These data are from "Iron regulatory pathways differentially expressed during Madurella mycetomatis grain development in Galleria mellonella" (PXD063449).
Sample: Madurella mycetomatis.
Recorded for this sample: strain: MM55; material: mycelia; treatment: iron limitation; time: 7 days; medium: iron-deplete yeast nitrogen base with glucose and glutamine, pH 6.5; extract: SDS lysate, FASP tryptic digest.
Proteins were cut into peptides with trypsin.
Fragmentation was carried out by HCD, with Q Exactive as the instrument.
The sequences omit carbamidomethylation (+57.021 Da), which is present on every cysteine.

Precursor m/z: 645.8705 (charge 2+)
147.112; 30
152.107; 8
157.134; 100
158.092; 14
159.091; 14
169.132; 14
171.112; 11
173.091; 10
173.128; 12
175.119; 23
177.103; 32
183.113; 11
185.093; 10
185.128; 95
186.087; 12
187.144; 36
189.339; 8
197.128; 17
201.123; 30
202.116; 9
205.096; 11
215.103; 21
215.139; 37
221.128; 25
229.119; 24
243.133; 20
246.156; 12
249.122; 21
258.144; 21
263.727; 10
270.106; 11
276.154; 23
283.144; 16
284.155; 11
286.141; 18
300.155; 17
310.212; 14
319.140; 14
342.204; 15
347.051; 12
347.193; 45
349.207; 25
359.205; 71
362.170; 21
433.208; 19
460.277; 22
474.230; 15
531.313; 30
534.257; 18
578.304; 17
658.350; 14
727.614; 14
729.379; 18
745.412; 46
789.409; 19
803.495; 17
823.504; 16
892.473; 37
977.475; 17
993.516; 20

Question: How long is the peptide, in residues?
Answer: Its length is 12 residues.

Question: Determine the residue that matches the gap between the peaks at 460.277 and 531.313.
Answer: A difference of 71.036 is observed; it matches alanine (A), residue mass 71.037.

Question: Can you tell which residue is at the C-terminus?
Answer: K = lysine.

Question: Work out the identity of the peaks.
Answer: 147.112 -> y(1) +K | 276.154 -> y(2) +E | 347.193 -> y(3) +A | 460.277 -> y(4) +I | 531.313 -> y(5) +A | 745.412 -> y(7) +VD | 892.473 -> y(8) +F | 993.516 -> y(9) +T | 185.128 -> b(2) +AL | 258.144 -> y(2)-H2O | 157.134 -> a(2) | 286.141 -> internal-VDA | 300.155 -> internal-DAI | 362.170 -> internal-FVD | 433.208 -> internal-FVDA

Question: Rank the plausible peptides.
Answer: ALLTFVDAIAEK (high)

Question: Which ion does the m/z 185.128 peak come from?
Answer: mz=185.128; ion=b(2); description=the first 2 residues (AL), charge 1+

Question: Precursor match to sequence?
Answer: Taking 645.8688 as the calculated m/z, the error equals +2.6 ppm.

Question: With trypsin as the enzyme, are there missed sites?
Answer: Zero missed sites.